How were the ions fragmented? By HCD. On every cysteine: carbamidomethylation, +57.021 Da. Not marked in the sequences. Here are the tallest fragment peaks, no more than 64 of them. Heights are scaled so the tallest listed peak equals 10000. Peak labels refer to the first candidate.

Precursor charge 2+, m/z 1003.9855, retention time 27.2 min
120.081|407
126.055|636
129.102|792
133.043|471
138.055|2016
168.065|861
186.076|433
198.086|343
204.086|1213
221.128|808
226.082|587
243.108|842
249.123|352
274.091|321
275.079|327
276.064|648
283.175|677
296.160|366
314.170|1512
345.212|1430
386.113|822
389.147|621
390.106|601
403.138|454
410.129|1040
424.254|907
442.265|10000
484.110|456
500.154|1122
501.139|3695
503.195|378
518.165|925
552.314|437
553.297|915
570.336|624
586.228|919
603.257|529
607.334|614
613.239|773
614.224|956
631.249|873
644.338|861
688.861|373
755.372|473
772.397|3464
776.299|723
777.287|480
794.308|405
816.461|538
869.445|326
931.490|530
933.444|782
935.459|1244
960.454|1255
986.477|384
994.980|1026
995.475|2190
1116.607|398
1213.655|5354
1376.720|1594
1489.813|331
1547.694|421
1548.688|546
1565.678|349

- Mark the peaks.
    345.21 y3
  442.27 y4
  816.46 y7
  931.49 y8
  1116.61 y10
  1213.66 y11
  607.33 y11 2+
  1376.72 y12
  688.86 y12 2+
  1489.81 y13
  243.11 b2
  403.14 b3
  518.17 b4
  631.25 b5
  794.31 b6
  129.10 y1-H2O
  424.25 y4-H2O
  552.31 y5-H2O
  553.30 y5-NH3
  226.08 b2-NH3
  386.11 b3-NH3
  500.15 b4-H2O
  501.14 b4-NH3
  613.24 b5-H2O
  614.22 b5-NH3
  776.30 b6-H2O
  777.29 b6-NH3
  1547.69 b13-H2O
  1548.69 b13-NH3
  603.26 a5
  994.98 precursor-H2O 2+
  995.48 precursor-NH3 2+
  275.08 int NC
  276.06 int CD
  283.18 int PGK
  296.16 int PPT
  389.15 int CDI
  390.11 int NCD
  644.34 int PGKDFV
  120.08 Imm-F
  133.04 Imm-C(cam)

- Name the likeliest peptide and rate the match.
  1. QNCDIYPGKDFVQPPTK [high]

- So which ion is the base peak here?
  What appears at m/z 442.265 is y4, namely the last 4 residues (PPTK), charge 1+.

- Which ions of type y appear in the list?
  y3, y4, y7, y8, y10, y11, y12 and y13.